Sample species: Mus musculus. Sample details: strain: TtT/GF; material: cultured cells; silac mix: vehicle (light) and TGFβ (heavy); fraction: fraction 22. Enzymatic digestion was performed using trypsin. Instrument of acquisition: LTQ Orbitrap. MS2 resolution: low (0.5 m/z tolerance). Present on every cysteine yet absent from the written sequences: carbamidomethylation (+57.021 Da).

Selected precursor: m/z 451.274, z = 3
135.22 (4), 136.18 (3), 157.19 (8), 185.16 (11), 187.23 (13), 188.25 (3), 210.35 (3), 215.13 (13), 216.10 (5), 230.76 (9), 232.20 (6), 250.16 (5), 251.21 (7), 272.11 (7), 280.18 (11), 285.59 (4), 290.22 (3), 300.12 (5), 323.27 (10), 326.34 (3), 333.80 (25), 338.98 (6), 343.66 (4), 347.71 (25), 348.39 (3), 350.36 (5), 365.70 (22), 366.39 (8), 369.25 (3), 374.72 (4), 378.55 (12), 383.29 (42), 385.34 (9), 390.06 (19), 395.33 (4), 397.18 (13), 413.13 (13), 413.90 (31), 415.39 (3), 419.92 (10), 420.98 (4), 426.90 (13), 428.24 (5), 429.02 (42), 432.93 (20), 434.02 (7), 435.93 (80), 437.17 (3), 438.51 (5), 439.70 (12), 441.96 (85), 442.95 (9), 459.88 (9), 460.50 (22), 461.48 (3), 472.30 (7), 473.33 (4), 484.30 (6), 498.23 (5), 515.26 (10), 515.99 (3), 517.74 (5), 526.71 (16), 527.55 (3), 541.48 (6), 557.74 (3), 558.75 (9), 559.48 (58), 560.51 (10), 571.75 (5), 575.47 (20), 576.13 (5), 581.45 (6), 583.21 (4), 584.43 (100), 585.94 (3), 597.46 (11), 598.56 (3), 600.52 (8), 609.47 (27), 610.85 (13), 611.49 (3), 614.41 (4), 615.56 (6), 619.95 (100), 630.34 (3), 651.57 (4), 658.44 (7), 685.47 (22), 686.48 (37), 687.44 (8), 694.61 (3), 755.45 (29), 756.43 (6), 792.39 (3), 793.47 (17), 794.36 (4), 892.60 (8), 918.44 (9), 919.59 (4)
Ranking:
1. LADK(+6)YPVVHIGK(+6), 0.99
Formula: C51[13C]12H102N16O16; Matched intensity: 42%; Backbone bonds with an ion: 11 of 11; Organism: Mus musculus; Stretches of unproven order: none
Matched peaks:
210.35  y2
323.27  y3
460.50  y4
230.76  y4^2
559.48  y5
658.44  y6
755.45  y7
378.55  y7^2
918.44  y8
459.88  y8^2
584.43  y10^2
390.06  y10^3
619.95  y11^2
413.90  y11^3
185.16  b2
300.12  b3
597.46  b5
347.71  b6^2
793.47  b7
397.18  b7^2
892.60  b8
515.26  b9^2
600.52  b11^2
157.19  a2
461.48  y4 iso1
560.51  y5 iso1
598.56  b5 iso1
756.43  y7 iso1
794.36  b7 iso1
919.59  y8 iso1